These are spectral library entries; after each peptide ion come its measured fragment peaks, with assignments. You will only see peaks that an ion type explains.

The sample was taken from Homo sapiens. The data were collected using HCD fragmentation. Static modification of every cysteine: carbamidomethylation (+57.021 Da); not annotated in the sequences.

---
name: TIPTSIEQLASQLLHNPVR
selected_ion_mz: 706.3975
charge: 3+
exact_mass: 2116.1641
mz_array: [187.144,852.981,635.018,952.018,371.237,1134.636,157.134,485.282,903.488,622.341,735.434,175.120,1063.590,752.914,199.108,185.128,171.113,215.138,286.139,368.216,201.124]
intensity_array: [1.000,0.484,0.472,0.371,0.344,0.312,0.293,0.290,0.161,0.156,0.148,0.113,0.102,0.098,0.090,0.086,0.081,0.079,0.071,0.071,0.065]
label: ["a(2)","y(15)++","y(17)+++","y(17)++","y(3)","y(10)","int(LA-CO)","y(4)","y(16)++","y(5)","y(6)","y(1)","y(9)","y(13)++","int(PT)","int(LA)","int(PT-CO)","b(2)","int(PTS)","y(6)++","int(SI)"]
Certainty: 99%

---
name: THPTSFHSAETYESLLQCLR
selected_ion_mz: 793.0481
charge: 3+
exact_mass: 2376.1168
mz_array: [239.114,1070.014,889.492,576.293,1018.533,689.378,1061.508,1181.596,1282.641,1061.000,1569.769,1411.681,175.119,1483.711,211.119,877.408,1482.720,548.249,570.268,671.303,448.232,589.763,802.456,853.906,598.775,221.103,199.108,265.118]
intensity_array: [1.000,0.573,0.339,0.242,0.239,0.234,0.198,0.172,0.135,0.131,0.119,0.111,0.105,0.102,0.099,0.091,0.090,0.087,0.081,0.079,0.079,0.078,0.074,0.036,0.032,0.030,0.030,0.029]
label: ["b(2)","y(18)++","y(7)","y(4)","y(8)","y(5)","y(18)-NH3++","y(9)","y(10)","y(18)-H2O++","y(13)","y(11)","y(1)","y(12) iso1","a(2)","b(8)-H2O","y(12)","b(10)++","int(PTSFH)","b(6)","y(3)","b(11)-H2O++","y(6)","y(14)++","b(11)++","b(2)-H2O","int(PT)","int(TY)"]
Certainty: 99%